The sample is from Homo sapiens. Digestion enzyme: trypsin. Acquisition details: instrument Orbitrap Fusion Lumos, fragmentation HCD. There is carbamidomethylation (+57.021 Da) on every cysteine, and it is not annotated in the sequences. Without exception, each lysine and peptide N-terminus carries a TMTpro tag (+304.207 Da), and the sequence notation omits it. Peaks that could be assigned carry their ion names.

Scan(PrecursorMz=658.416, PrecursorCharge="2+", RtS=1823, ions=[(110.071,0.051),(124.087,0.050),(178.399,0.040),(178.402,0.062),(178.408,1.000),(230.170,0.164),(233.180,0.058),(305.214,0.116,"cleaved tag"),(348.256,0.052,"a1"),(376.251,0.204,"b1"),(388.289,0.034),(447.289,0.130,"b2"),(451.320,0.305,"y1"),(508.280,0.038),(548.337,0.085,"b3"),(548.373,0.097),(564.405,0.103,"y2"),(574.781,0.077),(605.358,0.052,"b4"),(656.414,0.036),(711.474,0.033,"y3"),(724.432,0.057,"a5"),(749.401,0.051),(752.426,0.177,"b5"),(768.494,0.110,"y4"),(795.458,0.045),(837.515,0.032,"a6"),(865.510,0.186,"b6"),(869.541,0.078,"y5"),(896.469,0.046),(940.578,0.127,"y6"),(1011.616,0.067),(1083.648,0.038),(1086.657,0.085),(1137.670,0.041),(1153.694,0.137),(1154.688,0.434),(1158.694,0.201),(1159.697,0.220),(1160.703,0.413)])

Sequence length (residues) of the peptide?
Residue count: 7.

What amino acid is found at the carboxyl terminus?
Lysine, i.e. K.

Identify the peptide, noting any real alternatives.
AATGFLK
Match confidence: 99%
Not ruled out: none

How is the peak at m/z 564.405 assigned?
The identity of the m/z 564.405 peak is y2: the last 2 residues (LK), charge 1+.